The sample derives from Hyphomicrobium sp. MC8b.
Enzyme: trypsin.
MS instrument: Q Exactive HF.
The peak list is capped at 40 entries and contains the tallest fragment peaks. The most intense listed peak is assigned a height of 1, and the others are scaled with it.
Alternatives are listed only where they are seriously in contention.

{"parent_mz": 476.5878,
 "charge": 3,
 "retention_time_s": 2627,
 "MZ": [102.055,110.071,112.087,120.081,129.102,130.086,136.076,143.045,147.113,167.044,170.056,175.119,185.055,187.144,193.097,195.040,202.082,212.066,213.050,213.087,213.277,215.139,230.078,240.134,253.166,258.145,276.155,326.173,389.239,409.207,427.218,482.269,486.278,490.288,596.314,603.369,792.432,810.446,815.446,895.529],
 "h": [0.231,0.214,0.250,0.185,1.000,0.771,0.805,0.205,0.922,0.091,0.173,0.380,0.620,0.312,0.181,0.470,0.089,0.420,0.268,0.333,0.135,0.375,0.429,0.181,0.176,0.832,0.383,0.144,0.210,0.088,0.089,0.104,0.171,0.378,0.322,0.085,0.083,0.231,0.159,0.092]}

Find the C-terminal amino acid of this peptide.
It is lysine (K).

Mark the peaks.
y1 +K at 147.11, y2 +E at 276.16, y3 +L at 389.24, y4 +T at 490.29, y5 +I at 603.37, y7 +PD at 815.45, y8²⁺ +R at 486.28, b2 +DN at 230.08, y1-H2O at 129.10, y1-NH3 at 130.09, y2-H2O at 258.15, b2-H2O at 212.07, b2-NH3 at 213.05, a2 at 202.08, int IT-CO at 187.14, int PD at 213.09, int IT at 215.14, int PDI at 326.17, int PDIT at 427.22, int LRPD at 482.27, immonium E at 102.06, immonium R-NH3 at 112.09

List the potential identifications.
DNNLRPDITLEK (99%)

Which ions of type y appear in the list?
y1, y2, y3, y4, y5, y7 and y8.

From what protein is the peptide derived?
Acetyl-CoA C-acetyltransferase (SAMN04488557_4120, A0A1I7NWQ4, Hyphomicrobium facile), residues 228 to 239.

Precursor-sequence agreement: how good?
Theoretical m/z 476.5878; mass error 0.0 ppm.